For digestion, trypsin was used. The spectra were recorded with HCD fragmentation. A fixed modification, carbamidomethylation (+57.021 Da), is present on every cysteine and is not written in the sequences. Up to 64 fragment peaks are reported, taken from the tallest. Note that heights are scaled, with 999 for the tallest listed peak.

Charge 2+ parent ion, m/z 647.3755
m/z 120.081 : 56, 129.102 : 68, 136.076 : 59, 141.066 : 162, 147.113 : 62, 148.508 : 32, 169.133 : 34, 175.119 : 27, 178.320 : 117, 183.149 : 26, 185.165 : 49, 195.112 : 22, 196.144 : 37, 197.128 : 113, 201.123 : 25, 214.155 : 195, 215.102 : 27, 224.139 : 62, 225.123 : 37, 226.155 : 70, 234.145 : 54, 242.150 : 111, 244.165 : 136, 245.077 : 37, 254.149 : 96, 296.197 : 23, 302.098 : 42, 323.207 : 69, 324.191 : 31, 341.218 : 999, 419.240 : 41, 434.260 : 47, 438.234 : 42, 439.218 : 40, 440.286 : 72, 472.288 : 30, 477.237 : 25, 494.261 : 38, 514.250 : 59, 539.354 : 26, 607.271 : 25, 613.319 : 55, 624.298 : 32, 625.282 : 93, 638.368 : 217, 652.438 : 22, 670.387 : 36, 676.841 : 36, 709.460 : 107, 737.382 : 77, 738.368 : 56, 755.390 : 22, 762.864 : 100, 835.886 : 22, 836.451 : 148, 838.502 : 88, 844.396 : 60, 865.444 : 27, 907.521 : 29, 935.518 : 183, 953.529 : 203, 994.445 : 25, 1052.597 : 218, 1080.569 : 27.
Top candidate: QLVDEGLVVPPK
P(correct): 99%
Mods: none
Molecular formula: C59H100N14O18
Calculated mass: 1292.7340 Da
Bonds covered: 10 of 11
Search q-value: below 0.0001
Stretches of unproven order: Q1-L2
What each peak is: y1-H2O 129.102 | y1 147.113 | internal VP-CO 169.133 | internal PP 195.112 | internal VP 197.128 | a2 214.155 | internal VD 215.102 | b2-H2O 224.139 | b2-NH3 225.123 | y2-H2O 226.155 | b2 242.150 | y2 244.165 | internal DE 245.077 | internal VVP 296.197 | internal DEG 302.098 | b3-H2O 323.207 | b3-NH3 324.191 | b3 341.218 | b4-H2O 438.234 | b4-NH3 439.218 | y4 440.286 | y5 539.354 | b6-H2O 624.298 | b6-NH3 625.282 | prec-H2O++ 638.368 | y6 652.438 | y7 709.460 | b7-H2O 737.382 | b7-NH3 738.368 | b7 755.390 | b8-H2O 836.451 | y8 838.502 | b9-H2O 935.518 | b9 953.529 | y10 1052.597